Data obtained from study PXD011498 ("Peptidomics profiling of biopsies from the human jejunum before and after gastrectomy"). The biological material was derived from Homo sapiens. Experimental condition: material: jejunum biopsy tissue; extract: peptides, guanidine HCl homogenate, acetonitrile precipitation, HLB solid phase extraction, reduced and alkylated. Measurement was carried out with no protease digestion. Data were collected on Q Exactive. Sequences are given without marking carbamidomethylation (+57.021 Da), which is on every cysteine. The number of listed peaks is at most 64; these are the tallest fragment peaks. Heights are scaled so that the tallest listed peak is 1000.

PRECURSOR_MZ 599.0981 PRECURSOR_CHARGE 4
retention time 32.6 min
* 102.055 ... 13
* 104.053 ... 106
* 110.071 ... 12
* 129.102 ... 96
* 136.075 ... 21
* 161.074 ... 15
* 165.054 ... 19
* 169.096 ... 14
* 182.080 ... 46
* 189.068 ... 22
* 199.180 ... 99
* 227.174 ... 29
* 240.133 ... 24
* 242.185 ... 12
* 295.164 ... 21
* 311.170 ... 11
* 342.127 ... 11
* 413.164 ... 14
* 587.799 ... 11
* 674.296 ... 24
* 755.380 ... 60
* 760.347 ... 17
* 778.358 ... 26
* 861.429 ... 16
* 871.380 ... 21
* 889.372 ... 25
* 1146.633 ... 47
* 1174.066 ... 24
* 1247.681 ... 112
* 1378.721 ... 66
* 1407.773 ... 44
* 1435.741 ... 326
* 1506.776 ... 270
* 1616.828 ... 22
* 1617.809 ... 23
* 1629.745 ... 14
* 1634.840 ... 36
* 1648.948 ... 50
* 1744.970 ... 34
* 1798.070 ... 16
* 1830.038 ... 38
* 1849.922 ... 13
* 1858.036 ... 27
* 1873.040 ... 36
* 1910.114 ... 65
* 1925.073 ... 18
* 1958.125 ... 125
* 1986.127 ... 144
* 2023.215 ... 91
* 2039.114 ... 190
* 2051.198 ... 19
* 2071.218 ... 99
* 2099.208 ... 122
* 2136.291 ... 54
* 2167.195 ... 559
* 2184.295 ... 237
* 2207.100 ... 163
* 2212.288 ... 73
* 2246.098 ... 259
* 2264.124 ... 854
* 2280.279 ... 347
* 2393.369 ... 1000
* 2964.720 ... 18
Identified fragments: {"102.055": "imm E", "104.053": "imm M", "136.075": "imm Y", "182.080": "y1", "199.180": "a2", "227.174": "b2", "295.164": "y2", "1407.773": "y12", "1648.948": "y14", "1925.073": "y16", "2039.114": "y17", "2071.218": "a18", "2099.208": "b18", "2167.195": "y18", "2184.295": "a19", "2212.288": "b19", "2280.279": "y19", "2393.369": "precursor"}
Best match: ILKNFEKLKKPRGETKGMIY
ID confidence: strong
Other contenders: none found
PTMs: none
Monoisotopic mass: 2392.3665 Da
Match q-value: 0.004
From protein: Proteasome activator complex subunit 1 (PSME1, Q06323)
Location: 230-249
Species: Homo sapiens
Measured neutral mass: 2392.363 Da
Order not fixed by the main ion series: F5-E6, K7-L8, K9-M18